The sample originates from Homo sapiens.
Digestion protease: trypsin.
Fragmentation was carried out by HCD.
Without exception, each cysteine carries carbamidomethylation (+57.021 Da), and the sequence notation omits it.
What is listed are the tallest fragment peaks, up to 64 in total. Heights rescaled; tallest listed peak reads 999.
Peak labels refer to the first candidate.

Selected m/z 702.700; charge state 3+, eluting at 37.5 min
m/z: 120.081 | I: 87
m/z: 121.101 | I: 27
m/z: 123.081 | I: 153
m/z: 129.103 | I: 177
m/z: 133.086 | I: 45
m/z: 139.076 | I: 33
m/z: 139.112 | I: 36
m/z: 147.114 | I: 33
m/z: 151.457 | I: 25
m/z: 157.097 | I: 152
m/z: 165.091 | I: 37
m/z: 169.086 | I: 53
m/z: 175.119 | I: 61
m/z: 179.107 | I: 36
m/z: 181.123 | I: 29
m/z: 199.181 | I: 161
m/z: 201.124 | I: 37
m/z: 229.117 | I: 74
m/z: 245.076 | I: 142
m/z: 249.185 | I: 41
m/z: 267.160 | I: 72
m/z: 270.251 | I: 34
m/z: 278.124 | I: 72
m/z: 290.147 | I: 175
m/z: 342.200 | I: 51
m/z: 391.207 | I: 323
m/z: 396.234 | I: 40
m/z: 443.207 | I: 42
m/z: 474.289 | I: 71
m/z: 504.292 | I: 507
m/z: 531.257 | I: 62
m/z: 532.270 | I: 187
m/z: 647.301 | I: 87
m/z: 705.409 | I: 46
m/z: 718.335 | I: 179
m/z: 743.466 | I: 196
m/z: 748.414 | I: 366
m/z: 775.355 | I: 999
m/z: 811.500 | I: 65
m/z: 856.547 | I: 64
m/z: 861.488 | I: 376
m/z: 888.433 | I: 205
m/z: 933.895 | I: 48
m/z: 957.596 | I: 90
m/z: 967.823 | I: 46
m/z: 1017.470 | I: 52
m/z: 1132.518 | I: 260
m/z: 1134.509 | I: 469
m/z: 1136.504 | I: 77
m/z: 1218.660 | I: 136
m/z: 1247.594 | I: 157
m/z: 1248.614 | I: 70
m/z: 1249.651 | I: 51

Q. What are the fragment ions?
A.
ion	m/z
y1	175.12
y2	290.15
y4	532.27
y5	647.30
y6	718.34
y7	775.36
y8	888.43
y9	1017.47
y10	1132.52
b2	278.12
b3	391.21
b4	504.29
b6	748.41
b7	861.49
b10	1218.66
int. LD-CO	201.12
int. LD	229.12
int. DE	245.08
int. ILD	342.20
imm. F	120.08

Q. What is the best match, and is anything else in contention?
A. [+43.0058]-PHIIPFILDEIGADIEDR
Confidence: confident, 99%
Other contenders: -

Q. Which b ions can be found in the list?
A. b2, b3, b4, b6, b7 and b10.

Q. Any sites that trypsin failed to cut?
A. Missed cleavages: none.